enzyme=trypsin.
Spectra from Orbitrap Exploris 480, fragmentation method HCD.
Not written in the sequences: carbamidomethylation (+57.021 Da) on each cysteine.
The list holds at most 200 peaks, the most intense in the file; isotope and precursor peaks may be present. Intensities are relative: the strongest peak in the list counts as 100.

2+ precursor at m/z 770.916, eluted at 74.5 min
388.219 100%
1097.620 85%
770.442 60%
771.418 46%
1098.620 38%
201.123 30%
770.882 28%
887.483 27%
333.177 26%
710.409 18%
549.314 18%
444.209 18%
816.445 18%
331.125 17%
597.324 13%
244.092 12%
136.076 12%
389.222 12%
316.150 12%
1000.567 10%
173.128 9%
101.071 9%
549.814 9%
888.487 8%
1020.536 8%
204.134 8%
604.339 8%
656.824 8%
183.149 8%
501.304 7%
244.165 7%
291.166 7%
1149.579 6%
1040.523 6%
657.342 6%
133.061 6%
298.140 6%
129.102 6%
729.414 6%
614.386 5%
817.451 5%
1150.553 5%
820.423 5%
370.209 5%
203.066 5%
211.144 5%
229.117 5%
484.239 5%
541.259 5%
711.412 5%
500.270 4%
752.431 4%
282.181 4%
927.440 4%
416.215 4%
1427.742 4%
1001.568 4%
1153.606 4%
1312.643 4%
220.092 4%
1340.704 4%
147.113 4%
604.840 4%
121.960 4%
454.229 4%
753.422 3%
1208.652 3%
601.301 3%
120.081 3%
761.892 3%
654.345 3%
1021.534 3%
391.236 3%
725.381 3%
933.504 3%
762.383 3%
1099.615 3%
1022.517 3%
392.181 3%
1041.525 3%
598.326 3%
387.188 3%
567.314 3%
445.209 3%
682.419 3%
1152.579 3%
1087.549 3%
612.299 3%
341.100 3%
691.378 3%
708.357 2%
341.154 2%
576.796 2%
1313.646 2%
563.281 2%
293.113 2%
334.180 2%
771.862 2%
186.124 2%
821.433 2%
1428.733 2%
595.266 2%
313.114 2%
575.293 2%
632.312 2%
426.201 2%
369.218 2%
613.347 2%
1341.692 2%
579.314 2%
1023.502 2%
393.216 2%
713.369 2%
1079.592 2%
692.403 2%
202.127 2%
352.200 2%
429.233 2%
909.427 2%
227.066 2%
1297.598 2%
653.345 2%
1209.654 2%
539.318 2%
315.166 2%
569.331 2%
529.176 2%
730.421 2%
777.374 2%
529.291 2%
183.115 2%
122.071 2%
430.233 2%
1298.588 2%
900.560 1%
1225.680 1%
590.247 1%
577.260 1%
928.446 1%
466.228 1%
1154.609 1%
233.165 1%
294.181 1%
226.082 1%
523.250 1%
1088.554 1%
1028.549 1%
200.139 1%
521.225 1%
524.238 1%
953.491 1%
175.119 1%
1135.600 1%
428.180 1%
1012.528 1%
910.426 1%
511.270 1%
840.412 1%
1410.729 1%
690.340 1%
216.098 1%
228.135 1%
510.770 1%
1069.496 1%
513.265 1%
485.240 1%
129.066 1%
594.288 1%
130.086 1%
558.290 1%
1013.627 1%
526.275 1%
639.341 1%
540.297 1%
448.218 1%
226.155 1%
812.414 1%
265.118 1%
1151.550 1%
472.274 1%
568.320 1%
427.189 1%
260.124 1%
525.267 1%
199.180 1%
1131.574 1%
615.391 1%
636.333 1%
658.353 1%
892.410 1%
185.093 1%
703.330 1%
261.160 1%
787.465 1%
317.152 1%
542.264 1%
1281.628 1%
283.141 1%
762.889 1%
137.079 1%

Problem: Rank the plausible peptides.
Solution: ISDQPIASDLIPSGK
Match confidence: 99%

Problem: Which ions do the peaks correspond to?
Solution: Q immonium (101.071) | y1-18 (129.102) | y1-17 (130.086) | y1 (147.113) | a2 (173.128) | b2-18 (183.115) | int(PI-28) (183.149) | int(PS) (185.093) | y2-18 (186.124) | b2 (201.123) | b2 iso1 (202.127) | int(SD) (203.066) | y2 (204.134) | int(PI) (211.144) | int(DQ-28) (216.098) | int(DQ) (244.092) | int(PIA) (282.181) | y3 (291.166) | b3-18 (298.140) | int(SDQ-18) (313.114) | b3 (316.150) | b3 iso1 (317.152) | int(SDQ) (331.125) | y4-18 (370.209) | int(IASD) (387.188) | y4 (388.219) | y4 iso1 (389.222) | a4 (416.215) | b4-18 (426.201) | int(SDQP) (428.180) | int(SDLI) (429.233) | b4 (444.209) | b4 iso1 (445.209) | int(DQPI) (454.229) | int(PIASD) (484.239) | int(PIASD) iso1 (485.240) | y5 (501.304) | a5 (513.265) | b5-18 (523.250) | b5-17 (524.238) | b5 (541.259) | b5 iso1 (542.264) | y11^2 (549.314) | y11^2 iso1 (549.814) | int(PIASDL) (597.324) | int(PIASDL) iso1 (598.326) | y12-18^2 (604.339) | y12-18^2 iso1 (604.840) | y12^2 (613.347) | y6 (614.386) | y6 iso1 (615.391) | b6-18 (636.333) | b6 (654.345) | b7-17 (708.357) | b7 (725.381) | y7 (729.414) | y7 iso1 (730.421) | b8 (812.414) | y8 (816.445) | y8 iso1 (817.451) | y9 (887.483) | y9 iso1 (888.487) | b9-18 (909.427) | b9-18 iso1 (910.426) | b9 (927.440) | b9 iso1 (928.446) | y10 (1000.567) | y10 iso1 (1001.568) | a10 (1012.528) | b10-18 (1022.517) | b10-17 (1023.502) | b10 (1040.523) | b10 iso1 (1041.525) | y11 (1097.620) | y11 iso1 (1098.620) | y11 iso2 (1099.615) | b11-18 (1135.600) | b11 (1153.606) | b11 iso1 (1154.609) | y12-17 (1208.652) | y12-17 iso1 (1209.654) | y12 (1225.680) | y13 (1340.704) | y14 (1427.742) | y14 iso1 (1428.733)
Probable co-eluting peptide: DLYESIEKGDFPK, charge 2, m/z 770.88; its peaks: b2 (229.117) | y2 (244.165) | y3 (391.236) | b3 (392.181) | b4 (521.225) | y5 (563.281) | y6 (691.378) | y7 (820.423) | y8 (933.504) | y9 (1020.536) | y10 (1149.579) | b11 (1297.598) | y11 (1312.643)